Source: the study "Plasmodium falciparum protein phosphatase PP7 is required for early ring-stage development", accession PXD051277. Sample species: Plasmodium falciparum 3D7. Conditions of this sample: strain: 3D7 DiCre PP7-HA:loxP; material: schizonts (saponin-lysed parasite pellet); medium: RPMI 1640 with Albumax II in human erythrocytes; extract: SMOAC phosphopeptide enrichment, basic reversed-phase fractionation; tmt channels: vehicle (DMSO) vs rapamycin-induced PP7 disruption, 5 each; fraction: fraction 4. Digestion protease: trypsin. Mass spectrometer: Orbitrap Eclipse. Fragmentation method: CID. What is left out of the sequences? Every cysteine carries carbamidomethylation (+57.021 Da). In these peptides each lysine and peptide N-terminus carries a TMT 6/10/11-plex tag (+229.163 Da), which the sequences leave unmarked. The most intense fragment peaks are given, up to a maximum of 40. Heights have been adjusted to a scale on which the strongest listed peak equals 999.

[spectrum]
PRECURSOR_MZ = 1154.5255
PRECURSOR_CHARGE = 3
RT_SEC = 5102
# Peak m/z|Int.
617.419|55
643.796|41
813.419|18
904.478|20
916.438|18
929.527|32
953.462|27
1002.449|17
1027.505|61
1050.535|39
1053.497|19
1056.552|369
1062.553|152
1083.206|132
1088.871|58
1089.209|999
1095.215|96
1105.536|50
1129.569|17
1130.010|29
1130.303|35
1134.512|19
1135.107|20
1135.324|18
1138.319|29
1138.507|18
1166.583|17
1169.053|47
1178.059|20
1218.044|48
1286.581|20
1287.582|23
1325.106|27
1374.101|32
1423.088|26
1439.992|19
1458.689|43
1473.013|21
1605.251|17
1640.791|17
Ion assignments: y3 (617.419), y6 (1027.505), y12++ (1002.449), b5 (916.438), b6 (1053.497), b7 (1166.583), b9 (1458.689), b15++ (1218.044), b18++ (1423.088), y6-H3PO4 (929.527), y10-H3PO4++ (813.419), y12-H3PO4++ (953.462), b11-H3PO4 (1640.791), b15-H3PO4++ (1169.053), b18-H3PO4++ (1374.101)
Assignment: QYHEEHIYES(ph)LGS(ph)KDS(ph)QDLQK, good, 85%; else something else, speculative, 15%
Chemical formula: C133[13C]12H227N33[15N]3O55P3; Calculated mass: 3460.5599 Da; Precursor mass error: -1.5 ppm; Intensity explained: 17%; Bonds covered: 6 of 20; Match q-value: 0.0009; Protein match: Malaria antigen (PF3D7_1325400, Q8IE65); Protein's organism: Plasmodium falciparum; Order taken from the database: Q1-E5, Y8-E9, S10-D15, S16-D18, L19-K21